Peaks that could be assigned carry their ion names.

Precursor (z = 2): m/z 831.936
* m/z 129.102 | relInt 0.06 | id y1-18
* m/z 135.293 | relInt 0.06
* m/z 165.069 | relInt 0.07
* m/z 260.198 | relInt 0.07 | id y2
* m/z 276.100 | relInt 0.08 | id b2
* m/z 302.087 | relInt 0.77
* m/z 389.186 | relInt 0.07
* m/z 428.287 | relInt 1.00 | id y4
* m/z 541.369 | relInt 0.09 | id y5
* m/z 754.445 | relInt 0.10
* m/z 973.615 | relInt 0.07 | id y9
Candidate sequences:
1) M[Oxidation]QNGGWAFTLIPALK (90%)
Chemical formula: C77H119N19O20S | Calculated mass: 1661.8599 Da | Explained intensity: 56%

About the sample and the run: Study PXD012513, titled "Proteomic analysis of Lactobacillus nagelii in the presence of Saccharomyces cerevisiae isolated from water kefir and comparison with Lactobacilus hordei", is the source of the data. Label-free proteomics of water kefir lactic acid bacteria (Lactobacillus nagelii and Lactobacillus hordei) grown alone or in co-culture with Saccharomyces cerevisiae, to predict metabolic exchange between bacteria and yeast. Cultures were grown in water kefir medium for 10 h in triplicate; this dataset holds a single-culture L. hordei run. Sample conditions: organism: Liquorilactobacillus hordei; strain: TMW 1.1822; material: whole culture cells; treatment: none (single culture); time: 10 hour; medium: water kefir medium. For digestion, trypsin was used. MS instrument: Q Exactive HF | fragmentation: HCD.